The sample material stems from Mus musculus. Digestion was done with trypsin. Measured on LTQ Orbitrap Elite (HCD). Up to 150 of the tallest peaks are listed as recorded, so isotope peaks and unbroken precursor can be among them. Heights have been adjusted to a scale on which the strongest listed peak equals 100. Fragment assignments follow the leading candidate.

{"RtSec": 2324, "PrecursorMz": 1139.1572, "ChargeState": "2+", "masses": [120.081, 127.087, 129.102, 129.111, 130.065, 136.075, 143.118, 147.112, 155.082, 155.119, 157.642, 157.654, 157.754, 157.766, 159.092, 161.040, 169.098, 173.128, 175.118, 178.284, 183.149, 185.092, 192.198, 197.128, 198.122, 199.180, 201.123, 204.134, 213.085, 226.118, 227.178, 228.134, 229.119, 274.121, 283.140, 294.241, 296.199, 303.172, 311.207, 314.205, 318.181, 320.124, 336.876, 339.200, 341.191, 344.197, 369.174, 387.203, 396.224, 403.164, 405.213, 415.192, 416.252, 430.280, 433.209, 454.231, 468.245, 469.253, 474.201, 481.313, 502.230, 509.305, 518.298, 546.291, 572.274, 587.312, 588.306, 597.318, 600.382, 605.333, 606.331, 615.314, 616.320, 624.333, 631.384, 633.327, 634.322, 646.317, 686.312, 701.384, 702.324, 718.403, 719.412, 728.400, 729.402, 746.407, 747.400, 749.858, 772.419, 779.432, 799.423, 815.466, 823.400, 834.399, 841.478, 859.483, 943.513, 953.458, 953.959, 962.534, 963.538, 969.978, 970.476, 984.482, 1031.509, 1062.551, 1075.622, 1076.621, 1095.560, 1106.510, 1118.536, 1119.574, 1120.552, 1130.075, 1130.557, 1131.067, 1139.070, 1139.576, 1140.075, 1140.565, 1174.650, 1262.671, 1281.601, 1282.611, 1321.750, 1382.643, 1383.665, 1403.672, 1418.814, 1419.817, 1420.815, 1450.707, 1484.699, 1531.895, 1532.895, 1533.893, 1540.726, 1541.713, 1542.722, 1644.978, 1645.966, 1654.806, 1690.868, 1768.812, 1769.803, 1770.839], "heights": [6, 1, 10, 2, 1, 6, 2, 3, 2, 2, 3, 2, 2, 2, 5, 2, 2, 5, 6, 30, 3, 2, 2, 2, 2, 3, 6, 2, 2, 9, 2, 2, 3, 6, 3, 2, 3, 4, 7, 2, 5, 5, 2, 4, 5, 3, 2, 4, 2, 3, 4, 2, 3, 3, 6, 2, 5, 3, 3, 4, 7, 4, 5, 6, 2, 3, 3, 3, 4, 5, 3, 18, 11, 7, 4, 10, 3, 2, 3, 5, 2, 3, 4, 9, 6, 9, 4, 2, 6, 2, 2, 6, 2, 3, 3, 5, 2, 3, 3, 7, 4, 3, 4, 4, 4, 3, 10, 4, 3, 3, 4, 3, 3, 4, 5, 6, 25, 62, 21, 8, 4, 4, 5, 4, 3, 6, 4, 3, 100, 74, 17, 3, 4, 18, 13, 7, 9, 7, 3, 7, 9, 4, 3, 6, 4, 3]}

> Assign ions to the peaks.
mz,ion
175.118,y1
430.280,y4
600.382,y6
815.466,y8
962.534,y9
1075.622,y10
1321.750,y12
1418.814,y13
1531.895,y14
1644.978,y15
201.123,b2
314.205,b3
633.327,b6
746.407,b7
859.483,b8
296.199,b3-H2O
468.245,b5-H2O
615.314,b6-H2O
728.400,b7-H2O
841.478,b8-H2O
173.128,a2
228.134,int GLG
229.119,int LD
318.181,int GFL
320.124,int DGF
344.197,int PFV
433.209,int LDGF
120.081,imm. F
729.402,b7-H2O+i
963.538,y9+i
1076.621,y10+i
1419.817,y13+i
1420.815,y13+2i
1532.895,y14+i
1533.893,y14+2i

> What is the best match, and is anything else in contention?
SLLDGFLLPFVLFSQGLGVVR
How sure: 99%
Another precursor seems to contribute: GPAIGIDLGTTYSC[Carbamidomethyl]VGVFQHGK [z=2] - y1 147.112, b2 155.082, y2 204.134, b3 226.118, b4 339.200, y3 341.191, b5 396.224, y4 469.253, b6 509.305, y5 616.320, b7 624.333, y9 1031.509, y10 1118.536, y11 1281.601, y12 1382.643, y14 1540.726